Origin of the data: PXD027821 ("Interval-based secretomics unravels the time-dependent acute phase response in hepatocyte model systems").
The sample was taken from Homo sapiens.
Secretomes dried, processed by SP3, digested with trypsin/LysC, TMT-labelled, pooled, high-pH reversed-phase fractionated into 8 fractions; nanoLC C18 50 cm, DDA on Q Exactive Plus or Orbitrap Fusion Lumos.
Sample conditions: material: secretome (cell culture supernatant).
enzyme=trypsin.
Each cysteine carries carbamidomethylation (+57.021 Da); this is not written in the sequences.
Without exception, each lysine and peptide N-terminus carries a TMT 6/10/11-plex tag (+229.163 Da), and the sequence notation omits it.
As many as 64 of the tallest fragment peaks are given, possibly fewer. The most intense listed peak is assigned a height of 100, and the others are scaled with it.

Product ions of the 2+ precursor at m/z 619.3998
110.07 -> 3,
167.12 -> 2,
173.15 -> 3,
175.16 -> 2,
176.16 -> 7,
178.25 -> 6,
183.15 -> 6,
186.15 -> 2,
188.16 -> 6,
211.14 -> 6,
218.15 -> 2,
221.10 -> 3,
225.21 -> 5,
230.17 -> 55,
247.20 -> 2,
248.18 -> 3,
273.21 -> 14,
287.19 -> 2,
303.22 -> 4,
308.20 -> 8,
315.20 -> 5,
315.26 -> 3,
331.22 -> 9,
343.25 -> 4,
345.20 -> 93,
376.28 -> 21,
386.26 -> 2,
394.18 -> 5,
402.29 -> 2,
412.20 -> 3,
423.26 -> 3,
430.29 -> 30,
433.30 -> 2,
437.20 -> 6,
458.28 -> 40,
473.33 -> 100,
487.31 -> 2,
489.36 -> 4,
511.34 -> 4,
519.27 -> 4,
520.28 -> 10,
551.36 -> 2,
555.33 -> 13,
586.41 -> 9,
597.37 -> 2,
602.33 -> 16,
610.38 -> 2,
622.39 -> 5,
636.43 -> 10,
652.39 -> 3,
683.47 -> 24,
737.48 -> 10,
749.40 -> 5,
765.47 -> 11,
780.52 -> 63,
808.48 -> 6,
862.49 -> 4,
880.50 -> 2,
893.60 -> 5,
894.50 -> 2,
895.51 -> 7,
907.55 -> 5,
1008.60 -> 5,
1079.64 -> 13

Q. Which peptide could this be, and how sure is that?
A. DLPPLPK [99%]

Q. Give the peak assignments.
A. 183.15 = internal-LP-CO, 211.14 = internal-LP, 230.17 = tag ion, 308.20 = internal-LPP, 345.20 = b1, 376.28 = y1, 430.29 = a2, 458.28 = b2, 473.33 = y2, 555.33 = b3, 586.41 = y3, 652.39 = b4, 683.47 = y4, 737.48 = a5, 765.47 = b5, 780.52 = y5, 893.60 = y6

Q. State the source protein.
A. Inter-alpha-trypsin inhibitor heavy chain H5 (ITIH5, Q86UX2), residues 288 to 294.

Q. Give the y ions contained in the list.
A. y1, y2, y3, y4, y5 and y6.